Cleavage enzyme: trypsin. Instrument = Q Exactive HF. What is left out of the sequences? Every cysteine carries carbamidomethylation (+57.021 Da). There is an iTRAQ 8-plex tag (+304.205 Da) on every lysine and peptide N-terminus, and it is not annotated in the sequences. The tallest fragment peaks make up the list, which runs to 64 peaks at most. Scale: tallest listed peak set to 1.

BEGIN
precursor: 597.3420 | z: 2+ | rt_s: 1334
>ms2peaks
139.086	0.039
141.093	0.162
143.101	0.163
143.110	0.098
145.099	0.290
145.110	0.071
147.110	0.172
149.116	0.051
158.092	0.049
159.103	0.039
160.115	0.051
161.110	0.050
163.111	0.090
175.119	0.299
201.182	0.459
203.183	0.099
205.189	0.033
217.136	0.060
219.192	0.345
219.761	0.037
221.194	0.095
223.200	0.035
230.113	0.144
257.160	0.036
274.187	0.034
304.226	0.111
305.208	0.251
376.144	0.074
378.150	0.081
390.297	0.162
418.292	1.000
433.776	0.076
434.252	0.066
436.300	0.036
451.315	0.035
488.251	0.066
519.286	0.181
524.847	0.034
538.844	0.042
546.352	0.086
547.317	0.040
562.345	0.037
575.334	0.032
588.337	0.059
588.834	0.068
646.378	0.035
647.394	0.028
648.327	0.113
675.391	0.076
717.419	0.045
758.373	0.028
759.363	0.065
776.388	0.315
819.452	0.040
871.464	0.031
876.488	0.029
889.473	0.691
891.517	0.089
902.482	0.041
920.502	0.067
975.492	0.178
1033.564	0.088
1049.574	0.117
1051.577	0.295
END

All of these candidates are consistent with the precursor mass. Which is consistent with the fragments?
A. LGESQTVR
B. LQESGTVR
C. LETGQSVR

It's B: LQESGTVR.

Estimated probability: 99%
Peak labels: 158.092 y1-NH3+, 175.119 y1+, 257.160 y2-NH3+, 274.187 y2+, 390.297 a1+, 418.292 b1+, 519.286 y5+, 546.352 b2+, 588.337 precursor-H2O++, 588.834 precursor-NH3++, 647.394 a3+, 648.327 y6+, 675.391 b3+, 758.373 y7-H2O+, 759.363 y7-NH3+, 776.388 y7+, 819.452 b5+, 902.482 b6-H2O+, 920.502 b6+